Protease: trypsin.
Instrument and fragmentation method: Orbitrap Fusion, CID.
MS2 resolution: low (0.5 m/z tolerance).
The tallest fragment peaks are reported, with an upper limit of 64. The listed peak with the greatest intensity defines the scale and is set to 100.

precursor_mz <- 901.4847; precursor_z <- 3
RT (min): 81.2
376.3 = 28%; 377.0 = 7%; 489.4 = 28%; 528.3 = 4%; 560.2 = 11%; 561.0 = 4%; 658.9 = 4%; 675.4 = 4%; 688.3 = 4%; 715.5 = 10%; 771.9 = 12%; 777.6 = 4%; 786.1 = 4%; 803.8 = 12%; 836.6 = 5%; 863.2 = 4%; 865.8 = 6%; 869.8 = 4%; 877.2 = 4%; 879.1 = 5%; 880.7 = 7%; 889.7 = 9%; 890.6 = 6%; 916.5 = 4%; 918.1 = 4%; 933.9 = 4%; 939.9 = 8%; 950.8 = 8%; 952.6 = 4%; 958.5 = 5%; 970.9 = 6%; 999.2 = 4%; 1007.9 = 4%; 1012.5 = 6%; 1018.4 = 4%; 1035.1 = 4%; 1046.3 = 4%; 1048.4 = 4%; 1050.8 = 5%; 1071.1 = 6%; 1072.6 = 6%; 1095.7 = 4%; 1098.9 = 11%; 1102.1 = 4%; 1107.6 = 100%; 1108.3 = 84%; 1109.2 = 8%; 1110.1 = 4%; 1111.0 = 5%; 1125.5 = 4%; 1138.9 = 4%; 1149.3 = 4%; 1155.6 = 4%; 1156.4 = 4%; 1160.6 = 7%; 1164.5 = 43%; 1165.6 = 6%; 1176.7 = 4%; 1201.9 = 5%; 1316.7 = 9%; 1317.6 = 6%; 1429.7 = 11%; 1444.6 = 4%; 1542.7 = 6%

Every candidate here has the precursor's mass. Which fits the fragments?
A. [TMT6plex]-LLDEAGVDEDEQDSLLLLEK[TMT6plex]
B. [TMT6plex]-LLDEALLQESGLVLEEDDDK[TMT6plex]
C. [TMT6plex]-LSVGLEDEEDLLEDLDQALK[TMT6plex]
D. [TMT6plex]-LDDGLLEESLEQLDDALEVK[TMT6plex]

Select C ([TMT6plex]-LSVGLEDEEDLLEDLDQALK[TMT6plex]). b and y ions with a match: 1 for A, 2 for B, 13 for C and 3 for D.

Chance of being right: 0.99
Labelled peaks: y1 = 376.3, y2 = 489.4, y3 = 560.2, y3+i = 561.0, b10(2+) = 658.9, y4 = 688.3, b11(2+) = 715.5, b12(2+) = 771.9, b13(2+) = 836.6, y13(2+) = 880.7, y6 = 916.5, b15(2+) = 950.8, b8 = 1072.6, b18-18(2+) = 1098.9, b18(2+) = 1107.6, y8 = 1160.6, b19(2+) = 1164.5, b10 = 1316.7, b10+i = 1317.6, b11 = 1429.7, b12 = 1542.7